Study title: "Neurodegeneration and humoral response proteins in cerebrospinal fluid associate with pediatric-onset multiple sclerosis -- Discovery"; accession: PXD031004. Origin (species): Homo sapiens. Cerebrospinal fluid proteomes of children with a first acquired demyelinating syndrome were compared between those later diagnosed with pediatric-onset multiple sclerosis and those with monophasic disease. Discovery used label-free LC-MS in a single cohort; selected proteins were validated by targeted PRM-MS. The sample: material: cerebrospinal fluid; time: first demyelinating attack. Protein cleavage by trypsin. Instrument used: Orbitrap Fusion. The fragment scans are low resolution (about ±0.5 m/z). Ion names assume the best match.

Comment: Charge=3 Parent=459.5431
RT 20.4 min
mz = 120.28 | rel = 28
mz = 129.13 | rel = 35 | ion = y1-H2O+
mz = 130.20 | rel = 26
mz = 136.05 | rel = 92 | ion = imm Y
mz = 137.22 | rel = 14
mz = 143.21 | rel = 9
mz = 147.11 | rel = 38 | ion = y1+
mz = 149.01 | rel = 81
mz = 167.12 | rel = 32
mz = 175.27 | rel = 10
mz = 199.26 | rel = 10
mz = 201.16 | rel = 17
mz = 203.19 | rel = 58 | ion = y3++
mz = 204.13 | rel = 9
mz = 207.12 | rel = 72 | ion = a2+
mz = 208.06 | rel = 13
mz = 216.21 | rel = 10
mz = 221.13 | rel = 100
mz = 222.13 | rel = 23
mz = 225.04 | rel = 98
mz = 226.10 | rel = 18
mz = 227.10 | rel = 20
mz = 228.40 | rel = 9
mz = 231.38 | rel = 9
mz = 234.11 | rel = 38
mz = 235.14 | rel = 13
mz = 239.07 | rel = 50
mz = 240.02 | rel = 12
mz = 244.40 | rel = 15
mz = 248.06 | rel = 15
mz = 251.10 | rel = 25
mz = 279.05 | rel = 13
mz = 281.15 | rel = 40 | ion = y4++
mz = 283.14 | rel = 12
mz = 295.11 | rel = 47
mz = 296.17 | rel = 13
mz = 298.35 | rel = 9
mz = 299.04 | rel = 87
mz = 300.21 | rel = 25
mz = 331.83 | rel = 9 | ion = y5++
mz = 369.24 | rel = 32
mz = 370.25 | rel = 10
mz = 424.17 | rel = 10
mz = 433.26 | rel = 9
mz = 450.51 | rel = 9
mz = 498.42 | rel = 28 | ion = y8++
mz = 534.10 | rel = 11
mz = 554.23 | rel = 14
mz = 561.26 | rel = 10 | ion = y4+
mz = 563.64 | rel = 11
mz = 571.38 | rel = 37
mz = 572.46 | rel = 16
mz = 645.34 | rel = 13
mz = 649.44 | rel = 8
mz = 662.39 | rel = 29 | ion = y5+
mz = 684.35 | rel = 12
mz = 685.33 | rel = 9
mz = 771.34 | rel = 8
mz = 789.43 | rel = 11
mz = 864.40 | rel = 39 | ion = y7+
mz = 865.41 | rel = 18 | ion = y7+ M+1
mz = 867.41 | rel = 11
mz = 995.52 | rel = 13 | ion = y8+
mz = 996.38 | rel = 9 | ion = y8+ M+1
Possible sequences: {"AYFMSDTREEK": "near certain"}
Mods: none
Mass error: -0.3 ppm
Backbone bonds with an ion: 6 of 10
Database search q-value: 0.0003
Protein's organism: Homo sapiens
Measured neutral mass: 1375.607 Da
Order not shown by the fragments: A1-F3, S5-D6